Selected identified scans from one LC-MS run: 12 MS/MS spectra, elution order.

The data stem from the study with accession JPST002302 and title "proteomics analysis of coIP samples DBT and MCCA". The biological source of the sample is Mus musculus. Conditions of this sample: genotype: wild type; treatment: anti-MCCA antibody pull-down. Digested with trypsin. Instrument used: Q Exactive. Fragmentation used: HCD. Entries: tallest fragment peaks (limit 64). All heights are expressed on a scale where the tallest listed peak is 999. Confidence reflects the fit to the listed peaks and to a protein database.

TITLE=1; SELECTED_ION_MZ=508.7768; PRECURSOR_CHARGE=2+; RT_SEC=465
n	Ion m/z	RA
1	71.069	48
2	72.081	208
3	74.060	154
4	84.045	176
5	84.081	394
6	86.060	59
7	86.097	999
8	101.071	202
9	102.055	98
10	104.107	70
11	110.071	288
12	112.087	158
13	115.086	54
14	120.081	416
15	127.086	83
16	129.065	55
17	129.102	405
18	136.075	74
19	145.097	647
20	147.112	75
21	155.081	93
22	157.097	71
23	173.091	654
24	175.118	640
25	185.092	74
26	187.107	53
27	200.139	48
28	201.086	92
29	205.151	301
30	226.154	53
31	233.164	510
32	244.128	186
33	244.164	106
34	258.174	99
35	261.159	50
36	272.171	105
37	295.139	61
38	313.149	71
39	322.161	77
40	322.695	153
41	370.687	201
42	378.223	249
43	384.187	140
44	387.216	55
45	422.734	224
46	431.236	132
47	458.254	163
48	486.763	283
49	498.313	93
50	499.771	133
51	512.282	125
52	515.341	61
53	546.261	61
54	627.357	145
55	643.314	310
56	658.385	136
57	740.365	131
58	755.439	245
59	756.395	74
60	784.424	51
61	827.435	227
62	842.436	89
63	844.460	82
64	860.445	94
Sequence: TAAEEALRR (prob. 99%)
Molecular formula: C41H73N15O15; Explained intensity: 47%; Protein: Laminin subunit gamma-1 (Lamc1, P02468)
Fragment ions:
74.060  a1
84.045  immonium E-H2O
86.097  immonium L/I
102.055  immonium E
112.087  immonium R-NH3
145.097  a2
155.081  b2-H2O
173.091  b2
175.118  y1
201.086  internal AE
244.128  b3
258.174  y4²⁺
322.695  y5²⁺
387.216  y6²⁺
422.734  y7²⁺
458.254  y8²⁺
498.313  y4-NH3
499.771  precursor-H2O²⁺
515.341  y4
627.357  y5-NH3
756.395  y6-NH3
827.435  y7-NH3
842.436  b8
844.460  y7

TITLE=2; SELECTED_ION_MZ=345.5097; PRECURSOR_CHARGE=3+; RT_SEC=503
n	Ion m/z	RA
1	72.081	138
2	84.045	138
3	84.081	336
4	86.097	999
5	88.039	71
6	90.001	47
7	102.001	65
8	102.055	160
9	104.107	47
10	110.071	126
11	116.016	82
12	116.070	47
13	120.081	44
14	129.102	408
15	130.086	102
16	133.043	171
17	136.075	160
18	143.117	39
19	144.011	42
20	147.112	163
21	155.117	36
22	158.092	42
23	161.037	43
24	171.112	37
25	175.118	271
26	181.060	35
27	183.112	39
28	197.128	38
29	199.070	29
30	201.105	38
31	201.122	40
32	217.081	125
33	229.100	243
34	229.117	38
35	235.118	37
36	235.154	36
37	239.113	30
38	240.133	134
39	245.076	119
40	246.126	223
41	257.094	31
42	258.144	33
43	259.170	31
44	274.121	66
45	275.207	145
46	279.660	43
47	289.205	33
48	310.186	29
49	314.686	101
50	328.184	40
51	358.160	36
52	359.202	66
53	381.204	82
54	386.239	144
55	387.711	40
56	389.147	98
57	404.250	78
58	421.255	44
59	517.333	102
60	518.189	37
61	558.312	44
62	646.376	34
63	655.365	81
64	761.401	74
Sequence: C[Carbamidomethyl]LDEIEKK (prob. 99%)
Molecular formula: C43H75N11O16S; Explained intensity: 66%; Protein: Dystrophin (Dmd, P11531)
Fragment ions:
84.045  immonium E-H2O
84.081  immonium K-NH3
86.097  immonium L/I
88.039  immonium D
102.055  immonium E
129.102  y1-H2O
130.086  y1-NH3
133.043  a1
147.112  y1
201.122  internal LD-CO
217.081  internal DE-CO
229.117  internal LD
240.133  internal EK-H2O
245.076  internal DE
246.126  a2
258.144  internal EK
259.170  y4²⁺
274.121  b2
275.207  y2
314.686  y5-H2O²⁺
358.160  internal LDE
381.204  y6²⁺
386.239  y3-H2O
389.147  b3
404.250  y3
517.333  y4
518.189  b4
646.376  y5
761.401  y6

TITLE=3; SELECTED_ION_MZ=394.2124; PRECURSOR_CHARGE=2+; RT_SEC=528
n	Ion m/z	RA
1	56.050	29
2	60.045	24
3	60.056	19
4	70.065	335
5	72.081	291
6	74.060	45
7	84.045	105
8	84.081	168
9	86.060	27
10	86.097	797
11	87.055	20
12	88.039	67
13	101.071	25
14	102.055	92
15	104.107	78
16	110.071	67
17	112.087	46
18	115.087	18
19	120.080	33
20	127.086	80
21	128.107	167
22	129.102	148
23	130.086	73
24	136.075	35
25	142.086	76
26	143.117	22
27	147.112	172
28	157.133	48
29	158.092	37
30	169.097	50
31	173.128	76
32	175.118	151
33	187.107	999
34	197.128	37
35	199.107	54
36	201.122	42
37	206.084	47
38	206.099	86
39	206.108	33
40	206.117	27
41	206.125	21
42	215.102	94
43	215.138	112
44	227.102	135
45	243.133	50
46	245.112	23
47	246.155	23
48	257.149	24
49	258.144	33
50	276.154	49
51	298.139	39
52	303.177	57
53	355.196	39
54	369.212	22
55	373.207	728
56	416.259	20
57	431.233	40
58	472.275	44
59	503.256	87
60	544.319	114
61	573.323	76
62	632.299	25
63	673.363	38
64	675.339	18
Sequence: DVTVPEK (prob. 99%)
Molecular formula: C34H58N8O13; Explained intensity: 59%; Protein: Titin (Ttn, A2ASS6)
Fragment ions:
70.065  immonium P
72.081  immonium V
74.060  immonium T
84.045  immonium E-H2O
84.081  immonium K-NH3
88.039  a1
102.055  immonium E
129.102  y1-H2O
130.086  y1-NH3
147.112  y1
173.128  internal VT-CO
187.107  a2
197.128  internal VP
199.107  internal PE-CO
201.122  internal VT
215.102  b2
227.102  internal PE
258.144  y2-H2O
276.154  y2
298.139  b3-H2O
355.196  y3-H2O
373.207  y3
472.275  y4
573.323  y5

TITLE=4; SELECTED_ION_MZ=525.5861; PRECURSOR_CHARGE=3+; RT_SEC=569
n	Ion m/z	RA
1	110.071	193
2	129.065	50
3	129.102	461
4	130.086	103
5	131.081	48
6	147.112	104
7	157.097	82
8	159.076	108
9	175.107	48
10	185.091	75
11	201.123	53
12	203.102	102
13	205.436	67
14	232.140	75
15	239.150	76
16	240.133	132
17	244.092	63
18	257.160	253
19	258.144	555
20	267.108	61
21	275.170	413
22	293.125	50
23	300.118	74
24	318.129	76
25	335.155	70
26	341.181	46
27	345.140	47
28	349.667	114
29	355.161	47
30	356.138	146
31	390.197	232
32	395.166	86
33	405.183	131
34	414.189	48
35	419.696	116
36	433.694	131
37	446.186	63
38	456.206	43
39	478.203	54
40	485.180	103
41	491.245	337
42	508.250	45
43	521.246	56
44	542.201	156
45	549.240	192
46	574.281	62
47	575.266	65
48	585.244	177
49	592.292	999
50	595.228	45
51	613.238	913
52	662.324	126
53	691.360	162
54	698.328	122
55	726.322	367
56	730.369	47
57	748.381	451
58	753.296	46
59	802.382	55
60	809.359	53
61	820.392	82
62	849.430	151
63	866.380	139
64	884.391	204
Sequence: M[Oxidation]AHEGALTGVTTDQK (prob. 99%)
Molecular formula: C64H107N19O25S; Explained intensity: 89%; Protein: Titin (Ttn, A2ASS6)
Fragment ions:
110.071  immonium H
129.065  internal GA
129.102  y1-H2O
130.086  y1-NH3
131.081  internal TG-CO
147.112  y1
157.097  internal GV
159.076  internal TG
175.107  internal TT-CO
185.091  internal TT-H2O
201.123  internal VT
203.102  internal TT
244.092  internal DQ
257.160  y2-H2O
258.144  y2-NH3
267.108  internal HE
275.170  y2
300.118  internal TTD-H2O
318.129  internal TTD
345.140  internal TDQ
356.138  b3
390.197  y3
395.166  internal AHEG
405.183  b8-H2O²⁺
414.189  b8²⁺
433.694  b9-H2O²⁺
446.186  internal TTDQ
478.203  b5-CH4SO
485.180  b4
491.245  y4
542.201  b5
549.240  b6-CH4SO
574.281  y5-H2O
575.266  y5-NH3
585.244  a6
592.292  y5
595.228  b6-H2O
613.238  b6
662.324  b7-CH4SO
691.360  y6
698.328  a7
726.322  b7
730.369  y7-H2O
748.381  y7
809.359  b8-H2O
820.392  b9-CH4SO
849.430  y8
866.380  b9-H2O
884.391  b9

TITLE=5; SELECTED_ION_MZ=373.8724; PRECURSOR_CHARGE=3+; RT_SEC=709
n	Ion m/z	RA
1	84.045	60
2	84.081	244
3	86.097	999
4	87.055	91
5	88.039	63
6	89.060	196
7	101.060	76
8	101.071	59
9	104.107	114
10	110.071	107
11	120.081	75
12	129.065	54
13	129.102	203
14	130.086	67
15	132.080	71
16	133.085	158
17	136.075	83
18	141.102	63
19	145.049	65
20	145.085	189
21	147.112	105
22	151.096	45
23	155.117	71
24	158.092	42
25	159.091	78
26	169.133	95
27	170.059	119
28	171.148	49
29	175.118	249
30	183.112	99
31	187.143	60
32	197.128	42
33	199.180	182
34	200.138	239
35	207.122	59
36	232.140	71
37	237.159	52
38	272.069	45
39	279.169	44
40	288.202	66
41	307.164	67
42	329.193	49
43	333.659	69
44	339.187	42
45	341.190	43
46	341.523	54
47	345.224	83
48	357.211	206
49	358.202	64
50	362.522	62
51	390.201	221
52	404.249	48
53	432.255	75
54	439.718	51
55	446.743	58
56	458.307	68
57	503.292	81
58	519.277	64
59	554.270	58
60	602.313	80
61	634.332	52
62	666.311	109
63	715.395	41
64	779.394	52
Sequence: NLLLM[Oxidation]DKEK (prob. 99%)
Molecular formula: C48H86N12O16S; Explained intensity: 43%; Protein: Ryanodine receptor 2 (Ryr2, E9Q401)
Fragment ions:
84.045  immonium E-H2O
84.081  immonium K-NH3
86.097  immonium L/I
87.055  a1
88.039  immonium D
129.102  y1-H2O
130.086  y1-NH3
147.112  y1
200.138  a2
333.659  y5²⁺
358.202  y6-CH4SO²⁺
390.201  y6²⁺
404.249  y3
446.743  y7²⁺
519.277  y4
602.313  y5-CH4SO
666.311  y5
715.395  y6-CH4SO
779.394  y6

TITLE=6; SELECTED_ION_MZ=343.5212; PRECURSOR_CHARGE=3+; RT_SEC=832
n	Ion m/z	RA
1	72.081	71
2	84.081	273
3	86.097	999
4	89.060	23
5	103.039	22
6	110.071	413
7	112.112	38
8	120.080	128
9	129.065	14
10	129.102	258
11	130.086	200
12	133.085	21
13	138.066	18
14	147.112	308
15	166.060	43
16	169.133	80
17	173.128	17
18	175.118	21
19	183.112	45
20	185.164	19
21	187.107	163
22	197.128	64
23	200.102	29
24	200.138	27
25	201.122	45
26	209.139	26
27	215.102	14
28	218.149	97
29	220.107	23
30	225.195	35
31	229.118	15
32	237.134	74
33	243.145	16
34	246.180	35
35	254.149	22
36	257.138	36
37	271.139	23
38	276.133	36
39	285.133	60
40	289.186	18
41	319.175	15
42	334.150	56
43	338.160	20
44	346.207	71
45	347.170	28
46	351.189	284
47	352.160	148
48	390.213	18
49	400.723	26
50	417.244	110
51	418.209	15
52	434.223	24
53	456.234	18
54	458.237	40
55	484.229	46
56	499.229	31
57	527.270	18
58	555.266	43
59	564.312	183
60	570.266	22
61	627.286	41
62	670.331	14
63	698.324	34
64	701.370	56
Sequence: LDVHFAGAAK (prob. 99%)
Molecular formula: C47H73N13O13; Explained intensity: 82%; Protein: Filamin-C (Flnc, Q8VHX6)
Fragment ions:
72.081  immonium V
84.081  immonium K-NH3
86.097  immonium L/I
110.071  immonium H
120.080  immonium F
129.065  internal AG
129.102  y1-H2O
130.086  y1-NH3
147.112  y1
187.107  internal DV-CO
200.102  internal AGA
200.138  y2-H2O
201.122  a2
209.139  internal VH-CO
215.102  internal DV
218.149  y2
229.118  b2
237.134  internal VH
257.138  internal HF-CO
271.139  internal AGAA
276.133  internal FAG
285.133  internal HF
289.186  y3
346.207  y4
347.170  internal FAGA
351.189  y7²⁺
352.160  internal DVH
400.723  y8²⁺
417.244  y5
458.237  y9²⁺
499.229  internal DVHF
564.312  y6
701.370  y7

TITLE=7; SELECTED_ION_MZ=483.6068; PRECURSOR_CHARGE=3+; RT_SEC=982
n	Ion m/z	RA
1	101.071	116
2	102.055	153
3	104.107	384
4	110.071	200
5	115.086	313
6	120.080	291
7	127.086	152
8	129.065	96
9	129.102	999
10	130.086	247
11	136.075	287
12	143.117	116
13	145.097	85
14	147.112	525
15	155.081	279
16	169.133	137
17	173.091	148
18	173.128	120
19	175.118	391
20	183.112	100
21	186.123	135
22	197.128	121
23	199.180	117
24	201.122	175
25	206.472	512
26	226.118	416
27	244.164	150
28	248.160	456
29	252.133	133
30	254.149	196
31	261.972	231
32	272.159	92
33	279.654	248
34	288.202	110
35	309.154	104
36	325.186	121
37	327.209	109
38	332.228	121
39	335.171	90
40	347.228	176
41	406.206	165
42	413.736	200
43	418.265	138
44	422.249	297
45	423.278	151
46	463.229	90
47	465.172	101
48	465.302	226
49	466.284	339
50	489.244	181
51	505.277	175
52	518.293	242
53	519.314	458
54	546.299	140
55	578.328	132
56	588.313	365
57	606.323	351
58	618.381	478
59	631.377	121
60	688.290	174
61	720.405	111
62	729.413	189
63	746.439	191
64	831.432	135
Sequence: VPGPPGTPQVTAVTK (prob. 98%)
Molecular formula: C65H109N17O20; Explained intensity: 49%; Protein: Titin (Ttn, A2ASS6)
Fragment ions:
101.071  immonium Q
129.102  y1-H2O
130.086  y1-NH3
147.112  y1
169.133  a2
197.128  b2
201.122  y4-NH3²⁺
248.160  y2
252.133  internal PGP
254.149  b3
272.159  internal VTA
309.154  internal GPPG
325.186  internal PQV
347.228  y3
406.206  internal PGPPG
413.736  y8-NH3²⁺
418.265  y4
422.249  y8²⁺
505.277  b6
519.314  y5
578.328  a7
588.313  b7-H2O
606.323  b7
618.381  y6
729.413  y7-NH3
746.439  y7
831.432  b9

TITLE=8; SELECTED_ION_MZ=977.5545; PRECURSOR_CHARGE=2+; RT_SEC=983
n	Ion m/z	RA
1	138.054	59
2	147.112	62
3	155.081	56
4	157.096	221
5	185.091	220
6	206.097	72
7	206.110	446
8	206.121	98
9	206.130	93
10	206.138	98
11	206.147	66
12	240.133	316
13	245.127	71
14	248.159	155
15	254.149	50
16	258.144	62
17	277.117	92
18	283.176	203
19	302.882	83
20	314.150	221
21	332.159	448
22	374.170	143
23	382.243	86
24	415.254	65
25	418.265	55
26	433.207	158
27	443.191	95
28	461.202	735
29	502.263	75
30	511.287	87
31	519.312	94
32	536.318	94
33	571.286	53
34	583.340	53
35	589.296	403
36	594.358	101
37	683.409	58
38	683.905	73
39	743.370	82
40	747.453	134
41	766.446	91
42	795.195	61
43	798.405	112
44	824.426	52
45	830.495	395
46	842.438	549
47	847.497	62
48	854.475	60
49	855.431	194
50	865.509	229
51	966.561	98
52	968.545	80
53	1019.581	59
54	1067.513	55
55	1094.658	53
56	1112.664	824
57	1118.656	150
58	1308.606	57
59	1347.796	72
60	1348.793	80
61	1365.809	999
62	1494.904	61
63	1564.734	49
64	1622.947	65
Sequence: SPFEKPGVPGKPTITAVTK (prob. 99%)
Molecular formula: C90H148N22O26; Explained intensity: 76%; Protein: Titin (Ttn, A2ASS6)
Fragment ions:
147.112  y1
155.081  internal PG
157.096  a2
185.091  b2
240.133  internal EK-H2O
245.127  internal PF
248.159  y2
254.149  internal PGV
258.144  internal EK
277.117  internal FE
283.176  internal KPG
314.150  b3-H2O
332.159  b3
374.170  internal PFE
382.243  internal KPGV
418.265  y4
433.207  a4
443.191  b4-H2O
461.202  b4
502.263  internal PFEK
519.312  y5
536.318  internal PGVPGK
571.286  b5-H2O
583.340  internal PTITAV
589.296  b5
594.358  internal PGKPTI
683.409  y14²⁺
683.905  y14²⁺ M+1
743.370  b7
747.453  y15²⁺
824.426  b8-H2O
830.495  y8
842.438  b8
968.545  precursor-H2O²⁺
1094.658  y11-H2O
1112.664  y11
1347.796  y14-H2O
1348.793  y14-H2O M+1
1365.809  y14
1622.947  y16

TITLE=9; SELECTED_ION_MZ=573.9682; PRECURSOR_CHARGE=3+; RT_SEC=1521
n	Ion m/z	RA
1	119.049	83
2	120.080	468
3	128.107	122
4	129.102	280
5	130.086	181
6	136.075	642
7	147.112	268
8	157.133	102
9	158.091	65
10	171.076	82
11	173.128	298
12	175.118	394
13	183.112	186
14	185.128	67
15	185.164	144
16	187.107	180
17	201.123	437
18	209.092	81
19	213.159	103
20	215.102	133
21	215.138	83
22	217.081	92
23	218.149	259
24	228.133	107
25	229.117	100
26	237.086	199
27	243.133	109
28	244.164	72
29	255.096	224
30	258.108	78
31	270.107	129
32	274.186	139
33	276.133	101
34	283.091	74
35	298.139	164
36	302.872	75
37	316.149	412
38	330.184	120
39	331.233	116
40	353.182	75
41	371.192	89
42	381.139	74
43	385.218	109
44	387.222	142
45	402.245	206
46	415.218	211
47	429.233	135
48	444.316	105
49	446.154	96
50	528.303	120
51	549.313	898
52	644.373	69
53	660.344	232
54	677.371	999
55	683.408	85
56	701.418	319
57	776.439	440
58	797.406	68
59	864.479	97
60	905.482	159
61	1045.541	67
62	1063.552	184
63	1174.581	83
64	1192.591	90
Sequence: VTDVIEGTEVQFQVR (prob. 99%)
Molecular formula: C75H122N20O26; Explained intensity: 65%; Protein: Titin (Ttn, A2ASS6)
Fragment ions:
120.080  immonium F
158.091  y1-NH3
173.128  a2
175.118  y1
183.112  b2-H2O
185.164  internal VI-CO
187.107  internal DV-CO
201.123  b2
213.159  internal VI
215.102  internal DV
215.138  internal IE-CO
217.081  internal TD
228.133  internal VQ
229.117  internal EV
243.133  internal IE
274.186  y2
276.133  internal QF
298.139  b3-H2O
316.149  b3
385.218  y3-NH3
387.222  a4
402.245  y3
415.218  b4
429.233  internal TDVI
528.303  b5
549.313  y4
660.344  y5-NH3
677.371  y5
776.439  y6
797.406  b8-H2O
905.482  y7
1045.541  y9-H2O
1063.552  y9
1174.581  y10-H2O
1192.591  y10

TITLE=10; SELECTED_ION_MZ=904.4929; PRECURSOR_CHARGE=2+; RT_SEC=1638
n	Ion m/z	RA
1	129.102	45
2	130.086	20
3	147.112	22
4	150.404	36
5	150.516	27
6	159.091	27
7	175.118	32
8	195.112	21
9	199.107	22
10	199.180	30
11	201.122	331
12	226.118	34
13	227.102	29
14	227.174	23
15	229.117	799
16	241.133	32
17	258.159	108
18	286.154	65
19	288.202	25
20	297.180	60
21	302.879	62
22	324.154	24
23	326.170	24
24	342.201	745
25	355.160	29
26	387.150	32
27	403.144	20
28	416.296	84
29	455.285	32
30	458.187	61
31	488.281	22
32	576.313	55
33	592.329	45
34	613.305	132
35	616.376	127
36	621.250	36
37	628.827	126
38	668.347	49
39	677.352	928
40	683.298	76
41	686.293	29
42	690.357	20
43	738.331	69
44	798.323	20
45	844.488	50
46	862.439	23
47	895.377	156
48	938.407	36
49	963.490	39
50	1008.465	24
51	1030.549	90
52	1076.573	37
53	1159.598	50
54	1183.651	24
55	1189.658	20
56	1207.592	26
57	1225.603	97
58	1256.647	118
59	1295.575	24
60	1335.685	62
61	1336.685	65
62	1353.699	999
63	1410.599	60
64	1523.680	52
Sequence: DILIPPEGELDAELRK (prob. 99%)
Molecular formula: C80H134N20O27; Explained intensity: 73%; Protein: Titin (Ttn, A2ASS6)
Fragment ions:
129.102  y1-H2O
130.086  y1-NH3
147.112  y1
195.112  internal PP
199.107  internal PE-CO
199.180  internal IL-CO
201.122  a2
227.102  internal PE
227.174  internal IL
229.117  b2
324.154  internal PPE
342.201  b3
416.296  y3
455.285  b4
616.376  y5
628.827  y11²⁺
668.347  y12-H2O²⁺
677.352  y12²⁺
844.488  y7
1030.549  y9
1159.598  y10
1256.647  y11
1335.685  y12-H2O
1336.685  y12-H2O M+1
1353.699  y12

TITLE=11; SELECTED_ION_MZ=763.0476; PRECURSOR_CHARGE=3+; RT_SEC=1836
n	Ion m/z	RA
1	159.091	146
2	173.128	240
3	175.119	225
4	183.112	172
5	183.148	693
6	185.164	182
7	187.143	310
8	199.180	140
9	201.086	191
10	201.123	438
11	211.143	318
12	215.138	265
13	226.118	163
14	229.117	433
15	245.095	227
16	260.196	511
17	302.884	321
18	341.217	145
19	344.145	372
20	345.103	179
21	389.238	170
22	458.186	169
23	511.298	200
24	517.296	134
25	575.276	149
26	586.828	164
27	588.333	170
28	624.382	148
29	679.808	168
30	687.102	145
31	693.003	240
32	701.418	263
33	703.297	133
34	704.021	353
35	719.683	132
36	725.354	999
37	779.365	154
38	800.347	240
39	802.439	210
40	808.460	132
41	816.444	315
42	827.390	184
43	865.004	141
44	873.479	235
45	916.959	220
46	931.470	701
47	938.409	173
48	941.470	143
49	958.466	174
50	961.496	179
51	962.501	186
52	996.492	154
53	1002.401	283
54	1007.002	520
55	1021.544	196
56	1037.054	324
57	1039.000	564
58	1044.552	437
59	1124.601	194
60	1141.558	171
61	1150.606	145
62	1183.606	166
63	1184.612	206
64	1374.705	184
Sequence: LPPM[Oxidation]SEELSDKIDDLAQEIK (prob. 99%)
Molecular formula: C98H163N23O37S; Explained intensity: 45%; Protein: Laminin subunit alpha-2 (Lama2, Q60675)
Fragment ions:
183.148  a2
211.143  b2
260.196  y2
344.145  internal IDD
389.238  y3
517.296  y4
586.828  y10²⁺
588.333  y5
693.003  y18³⁺
701.418  y6
703.297  internal PM[Oxidation]SEEL
725.354  y19³⁺
800.347  b7
816.444  y7
916.959  y16²⁺
931.470  y8
1007.002  y18-CH4SO²⁺
1039.000  y18²⁺
1044.552  y9
1374.705  y12
Another precursor seems to contribute: VIQYFASIAAIGDR/2 at m/z 762.41, with y1 175.119, b3 341.217, y8 802.439, y9 873.479, y11 1183.606

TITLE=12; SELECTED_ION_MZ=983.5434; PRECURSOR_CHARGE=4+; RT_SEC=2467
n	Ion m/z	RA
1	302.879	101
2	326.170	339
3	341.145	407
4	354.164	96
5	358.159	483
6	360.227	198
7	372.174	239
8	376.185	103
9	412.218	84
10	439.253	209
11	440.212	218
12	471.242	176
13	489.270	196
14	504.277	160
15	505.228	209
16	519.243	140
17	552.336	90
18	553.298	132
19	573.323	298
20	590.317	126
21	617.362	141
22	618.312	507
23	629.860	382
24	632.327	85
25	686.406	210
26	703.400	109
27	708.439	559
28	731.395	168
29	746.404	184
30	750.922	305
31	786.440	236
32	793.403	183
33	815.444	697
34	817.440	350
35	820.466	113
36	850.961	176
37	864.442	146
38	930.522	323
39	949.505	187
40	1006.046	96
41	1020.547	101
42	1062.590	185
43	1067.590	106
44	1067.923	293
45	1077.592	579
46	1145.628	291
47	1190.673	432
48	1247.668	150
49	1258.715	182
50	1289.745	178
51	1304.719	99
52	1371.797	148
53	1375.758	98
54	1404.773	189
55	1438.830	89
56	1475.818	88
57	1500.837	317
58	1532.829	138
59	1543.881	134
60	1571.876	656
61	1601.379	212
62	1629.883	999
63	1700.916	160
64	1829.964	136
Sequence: LFVEEIPVEIIRPPQDILEAPGADVIFLAELNKDK (prob. 99%)
Molecular formula: C182H292N42O54; Explained intensity: 66%; Protein: Titin (Ttn, A2ASS6)
Fragment ions:
326.170  internal PVE
341.145  internal PQD
354.164  internal EEI-H2O
358.159  internal VEE
360.227  b3
372.174  internal EEI
376.185  internal FVE
439.253  internal EIPV
440.212  internal PGADV
471.242  internal VEEI
489.270  b4
504.277  y4
505.228  internal FVEE
552.336  internal PVEII
553.298  internal PGADVI
590.317  a5
617.362  y5
618.312  b5
703.400  a6
708.439  internal PVEIIR
731.395  b6
746.404  y6
815.444  y15²⁺
817.440  y7
850.961  y16²⁺
930.522  y8
1067.590  y29³⁺
1067.923  y29³⁺ M+1
1077.592  y9
1190.673  y10
1289.745  y11
1404.773  y12
1438.830  b12
1475.818  y13
1532.829  y14
1629.883  y15
1700.916  y16
1829.964  y17